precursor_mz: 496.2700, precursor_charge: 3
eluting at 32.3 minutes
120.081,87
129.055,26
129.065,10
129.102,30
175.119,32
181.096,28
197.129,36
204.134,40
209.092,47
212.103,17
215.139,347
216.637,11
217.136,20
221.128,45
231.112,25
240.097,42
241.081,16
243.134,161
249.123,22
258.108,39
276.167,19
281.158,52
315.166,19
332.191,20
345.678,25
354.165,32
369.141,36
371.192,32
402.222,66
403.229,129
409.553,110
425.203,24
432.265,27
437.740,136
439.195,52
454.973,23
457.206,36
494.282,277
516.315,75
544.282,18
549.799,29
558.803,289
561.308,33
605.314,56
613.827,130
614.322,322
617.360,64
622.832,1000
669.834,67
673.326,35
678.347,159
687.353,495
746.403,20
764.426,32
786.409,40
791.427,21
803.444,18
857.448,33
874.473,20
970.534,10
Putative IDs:
1. LEQELALEERRT (prob. 90%)
Modified residues: none; Elemental formula: C62H107N19O23; Calculated monoisotopic mass: 1485.7787 Da; Error: +6.3 ppm; Source protein: SWI/SNF-related matrix-associated actin-dependent regulator of chromatin subfamily E member 1-related (HMG20B, Q9P0W2); Taxon: Homo sapiens; Neutral mass: 1485.788 Da; Order not fixed by the main ion series: R11-T12
Peak identities: 215.139 [a2], 216.637 [y3^2], 240.097 [int EQ-H2O], 243.134 [b2], 258.108 [int EQ], 276.167 [y2], 281.158 [y4^2], 345.678 [y5^2], 354.165 [b3-NH3], 371.192 [b3], 402.222 [y6^2], 432.265 [y3], 437.740 [y7^2], 494.282 [y8^2], 544.282 [y4-NH3], 549.799 [y9-H2O^2], 558.803 [y9^2], 561.308 [y4], 613.827 [y10-H2O^2], 614.322 [y10-NH3^2], 622.832 [y10^2], 673.326 [y5-NH3], 678.347 [y11-H2O^2], 687.353 [y11^2], 786.409 [y6-NH3], 857.448 [y7-NH3], 874.473 [y7], 970.534 [y8-NH3]

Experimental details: The sample analysed here came from Homo sapiens. The spectra were recorded with HCD fragmentation.